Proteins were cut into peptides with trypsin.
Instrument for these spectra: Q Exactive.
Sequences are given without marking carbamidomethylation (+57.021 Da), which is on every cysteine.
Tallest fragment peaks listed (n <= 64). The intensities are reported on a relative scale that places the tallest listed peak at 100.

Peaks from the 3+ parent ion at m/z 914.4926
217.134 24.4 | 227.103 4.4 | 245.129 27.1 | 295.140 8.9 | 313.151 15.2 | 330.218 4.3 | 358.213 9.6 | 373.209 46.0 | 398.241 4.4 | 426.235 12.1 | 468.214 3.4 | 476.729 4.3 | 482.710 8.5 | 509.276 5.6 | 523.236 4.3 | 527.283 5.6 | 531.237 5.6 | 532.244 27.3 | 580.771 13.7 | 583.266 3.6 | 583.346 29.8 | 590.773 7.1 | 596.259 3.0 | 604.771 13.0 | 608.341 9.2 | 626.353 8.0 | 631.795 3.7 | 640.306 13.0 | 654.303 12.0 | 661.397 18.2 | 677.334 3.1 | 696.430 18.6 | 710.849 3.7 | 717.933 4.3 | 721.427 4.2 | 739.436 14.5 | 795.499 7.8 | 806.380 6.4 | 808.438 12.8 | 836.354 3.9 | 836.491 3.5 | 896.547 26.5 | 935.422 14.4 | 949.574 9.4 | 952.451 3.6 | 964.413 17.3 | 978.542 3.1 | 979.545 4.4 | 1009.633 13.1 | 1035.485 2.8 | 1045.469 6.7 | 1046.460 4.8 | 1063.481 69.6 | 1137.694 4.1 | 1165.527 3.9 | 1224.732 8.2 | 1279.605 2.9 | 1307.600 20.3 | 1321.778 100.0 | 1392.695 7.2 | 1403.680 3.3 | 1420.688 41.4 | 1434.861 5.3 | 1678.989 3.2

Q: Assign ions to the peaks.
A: 373.209 is y(3)+ +PEK, 583.346 is y(5)+ +PI, 696.430 is y(6)+ +L, 795.499 is y(7)+ +V, 896.547 is y(8)+ +T, 1009.633 is y(9)+ +I, 1137.694 is y(10)+ +Q, 1224.732 is y(11)+ +S, 1321.778 is y(12)+ +P, 661.397 is y(12)++, 1434.861 is y(13)+ +I, 717.933 is y(13)++, 1678.989 is y(15)+ +PF, 677.334 is b(7)+, 806.380 is b(8)+ +E, 935.422 is b(9)+ +E, 468.214 is b(9)++, 1063.481 is b(10)+ +Q, 532.244 is b(10)++, 580.771 is b(11)++ +P, 1307.600 is b(12)+ +F, 654.303 is b(12)++, 1420.688 is b(13)+ +I, 710.849 is b(13)++, 1045.469 is b(10)-H2O+, 1046.460 is b(10)-NH3+, 523.236 is b(10)-H2O++, 1035.485 is a(10)+, 1279.605 is a(12)+, 1392.695 is a(13)+, 217.134 is PF-CO internal, 227.103 is PE internal, 245.129 is PF internal, 295.140 is PSQ-H2O internal, 313.151 is PSQ internal, 358.213 is PFI internal, 426.235 is IPSQ internal, 527.283 is PSQIT internal, 626.353 is PSQITV internal

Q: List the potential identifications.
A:
1. VPAHTGNEEQPFIPSQITVLPIPEK (prob. 0.99)

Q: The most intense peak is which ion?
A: m/z 1321.778 is assigned as y(12)+, that is, the last 12 residues (PSQITVLPIPEK), charge 1+.

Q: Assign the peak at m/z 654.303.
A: Ion b(12)++ is the peak at m/z 654.303: the first 12 residues (VPAHTGNEEQPF), charge 2+.

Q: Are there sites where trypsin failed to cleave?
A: No, none.

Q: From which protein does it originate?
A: Killer protein of pyocin s3 (GPY51_16160, A0A6L9JUP4), residues 362 to 386.